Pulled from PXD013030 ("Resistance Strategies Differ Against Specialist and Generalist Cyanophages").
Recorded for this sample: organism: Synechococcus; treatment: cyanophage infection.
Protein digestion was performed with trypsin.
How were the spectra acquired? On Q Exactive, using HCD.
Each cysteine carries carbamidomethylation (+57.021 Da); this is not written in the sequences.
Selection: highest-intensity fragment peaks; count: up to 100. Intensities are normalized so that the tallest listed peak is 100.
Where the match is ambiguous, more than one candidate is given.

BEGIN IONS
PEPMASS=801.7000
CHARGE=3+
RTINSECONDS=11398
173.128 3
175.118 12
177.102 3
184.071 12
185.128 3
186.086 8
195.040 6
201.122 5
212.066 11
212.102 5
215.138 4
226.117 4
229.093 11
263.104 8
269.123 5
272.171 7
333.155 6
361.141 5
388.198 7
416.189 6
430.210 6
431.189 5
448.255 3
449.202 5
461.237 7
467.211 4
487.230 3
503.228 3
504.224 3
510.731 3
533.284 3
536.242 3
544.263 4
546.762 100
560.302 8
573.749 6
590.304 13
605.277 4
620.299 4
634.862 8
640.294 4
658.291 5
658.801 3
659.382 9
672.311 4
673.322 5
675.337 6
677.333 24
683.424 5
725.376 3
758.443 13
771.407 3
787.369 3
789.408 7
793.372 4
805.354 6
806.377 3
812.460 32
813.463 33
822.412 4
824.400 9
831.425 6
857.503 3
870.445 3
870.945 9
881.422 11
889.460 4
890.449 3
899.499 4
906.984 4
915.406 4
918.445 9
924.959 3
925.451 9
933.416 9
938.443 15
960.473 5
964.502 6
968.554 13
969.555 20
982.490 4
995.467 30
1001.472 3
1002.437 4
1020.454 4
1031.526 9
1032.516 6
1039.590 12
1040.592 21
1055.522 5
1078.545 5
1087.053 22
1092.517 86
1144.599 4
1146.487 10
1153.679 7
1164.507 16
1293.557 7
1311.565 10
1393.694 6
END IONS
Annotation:
y1 +R: 175.118
y2 +P: 272.171
y5 +GGF: 533.284
y6 +G: 590.304
y7 +S: 677.333
y8 +F: 824.400
y9 +G: 881.422
y10 +G: 938.443
y11 +G: 995.467
y12 +P: 1092.517
y12²⁺: 546.762
y13²⁺ +F: 620.299
b5: 430.210
b6 +G: 487.230
b9 +GGG: 658.291
b10 +F: 805.354
b11 +Q: 933.416
b12 +S: 1020.454
b14 +SG: 1164.507
b15 +F: 1311.565
b11-H2O: 915.406
b12-H2O: 1002.437
b14-H2O: 1146.487
b15-H2O: 1293.557
a2: 177.102
internal AGG: 186.086
internal GGP: 212.102
internal GPA: 226.117
internal PGGG: 269.123
internal GFQ: 333.155
internal PGGGF: 416.189
Plausible peptides:
  FGGPAGGGGFQSSGFPGGGFSGGGFPR - confident
Chemical formula: C109H147N31O32
Calculated monoisotopic mass: 2402.0828 Da
Error: -1.9 ppm
Matched intensity: 47%
Cleavages seen: 17 of 26
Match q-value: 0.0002
Probable second peptide in the scan: NNPSFTPHLDTGDFVVVVNAEK (3+, m/z 800.73): b2 229.093, y4 461.237, y5 560.302, y7 758.443, y8 857.503